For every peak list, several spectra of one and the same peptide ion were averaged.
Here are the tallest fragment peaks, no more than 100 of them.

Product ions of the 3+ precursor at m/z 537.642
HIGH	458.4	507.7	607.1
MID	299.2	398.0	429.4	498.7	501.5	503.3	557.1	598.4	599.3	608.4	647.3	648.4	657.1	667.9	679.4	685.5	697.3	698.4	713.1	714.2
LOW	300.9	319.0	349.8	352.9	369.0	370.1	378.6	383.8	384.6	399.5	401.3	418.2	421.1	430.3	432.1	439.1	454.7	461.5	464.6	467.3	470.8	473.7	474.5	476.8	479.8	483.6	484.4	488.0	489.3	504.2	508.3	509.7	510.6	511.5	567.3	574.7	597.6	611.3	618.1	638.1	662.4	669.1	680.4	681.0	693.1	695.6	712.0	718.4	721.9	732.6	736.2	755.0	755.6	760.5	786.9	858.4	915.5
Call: GQLVTVVGPITGAVDGK
Estimated confidence: 0.99
Monoisotopic mass: 1609.9039 Da | Intensity explained: 48% | Protein match: Uncharacterized lipoprotein YeaY (yeaY, P0AA91) | Position in protein: 112-128 | Organism: Escherichia coli | Order not fixed by the main ion series: G1-Q2, T11-G12, D15-K17
Interpreted peaks: b3 299.2 | y3 319.0 | b4 398.0 | y4 418.2 | y9++ 429.4 | y5 489.3 | y11++ 507.7 | y12++ 557.1 | b13++ 597.6 | b6 598.4 | b6 M+1 599.3 | y13++ 607.1 | y7 647.3 | y7 M+1 648.4 | y14++ 657.1 | b7-H2O 679.4 | b7-H2O M+1 680.4 | b7 697.3 | y15++ 713.1 | y8 760.5

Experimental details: Species: Escherichia coli. Fragmentation type: CID. Fragment m/z values are accurate only to about 0.5.